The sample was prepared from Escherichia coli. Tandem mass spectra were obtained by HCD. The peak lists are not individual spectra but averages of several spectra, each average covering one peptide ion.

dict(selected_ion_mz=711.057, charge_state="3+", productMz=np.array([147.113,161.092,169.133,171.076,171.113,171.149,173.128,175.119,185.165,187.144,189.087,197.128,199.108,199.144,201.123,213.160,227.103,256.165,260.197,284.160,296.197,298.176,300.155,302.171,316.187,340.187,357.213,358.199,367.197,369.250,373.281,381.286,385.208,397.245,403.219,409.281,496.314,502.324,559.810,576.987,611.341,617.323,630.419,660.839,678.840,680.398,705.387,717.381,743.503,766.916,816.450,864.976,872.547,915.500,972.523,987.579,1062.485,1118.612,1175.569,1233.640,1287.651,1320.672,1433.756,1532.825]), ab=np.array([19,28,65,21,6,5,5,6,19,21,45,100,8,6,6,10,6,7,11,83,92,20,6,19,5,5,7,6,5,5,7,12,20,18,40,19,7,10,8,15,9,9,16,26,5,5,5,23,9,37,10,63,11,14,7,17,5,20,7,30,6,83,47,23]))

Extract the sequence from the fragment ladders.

The 3+ precursor ion, m/z 711.057, has neutral mass 2130.149 Da.

Stepping through the y ions from the C-terminus, beginning from water plus a proton (19.018):
y1 147.113: +128.095 = K
y2 260.197: +113.084 = L/I
y3 373.281: +113.084 = L/I
y4 502.324: +129.043 = E
y5 630.419: +128.095 = K
y6 743.503: +113.084 = L/I
y7 872.547: +129.044 = E
y8 987.579: +115.032 = D
y9 1118.612: +131.033 = M
y10 1233.640: +115.028 = maybe D
y11 1320.672: +87.032 = S
y12 1433.756: +113.084 = L/I
y13 1532.825: +99.069 = V
Intact peptide (MH+) less the final y ion: 598.33 = a gap, left open

From the N-terminus, the b series, with one proton (1.007) as its origin:
b2 189.087: +188.080 = a gap that fits G + M, or S + T (order open)
b3 302.171: +113.084 = L/I
b4 403.219: +101.048 = T

Joining the ladders at b 403.219 and y 1532.825: 196.12 = a gap that fits P + V (order open)

From these steps alone: (188.080 Da)LT(196.12 Da)VLS(115.028 Da)MDELKELLK. L = Leu or Ile.

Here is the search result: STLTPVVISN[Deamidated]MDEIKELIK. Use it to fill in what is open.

ST weighs 188.080, for the gap of 188.080.
PV weighs 196.121, for the gap of 196.12.
N[Deamidated] weighs 115.027, for the gap of 115.028.
The whole peptide comes to 2130.149 Da, against 2130.149 measured.

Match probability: 99%
Fragment assignments: y1 = 147.113 | a2 = 161.092 | int(PV-CO) = 169.133 | b2-H2O = 171.076 | int(TP-CO) = 171.113 | int(VV-CO) = 171.149 | int(IS-CO) = 173.128 | int(VI-CO) = 185.165 | y3^2 = 187.144 | b2 = 189.087 | int(PV) = 197.128 | int(TP) = 199.108 | int(VV) = 199.144 | int(IS) = 201.123 | int(VI) = 213.160 | y2 = 260.197 | b3-H2O = 284.160 | int(PVV) = 296.197 | int(TPV) = 298.176 | b3 = 302.171 | int(TLT) = 316.187 | y3 = 373.281 | b4-H2O = 385.208 | int(TPVV) = 397.245 | b4 = 403.219 | int(PVVI) = 409.281 | int(PVVIS) = 496.314 | y4 = 502.324 | y9^2 = 559.810 | int(PVVISN[Deamidated]) = 611.341 | y10^2 = 617.323 | y5 = 630.419 | y11^2 = 660.839 | b7-H2O = 680.398 | prec-NH3^3 = 705.387 | y12^2 = 717.381 | y6 = 743.503 | y13^2 = 766.916 | y14^2 = 816.450 | y15^2 = 864.976 | y7 = 872.547 | y16^2 = 915.500 | y8 = 987.579 | y9 = 1118.612 | y10 = 1233.640 | y11 = 1320.672 | y12 = 1433.756 | y13 = 1532.825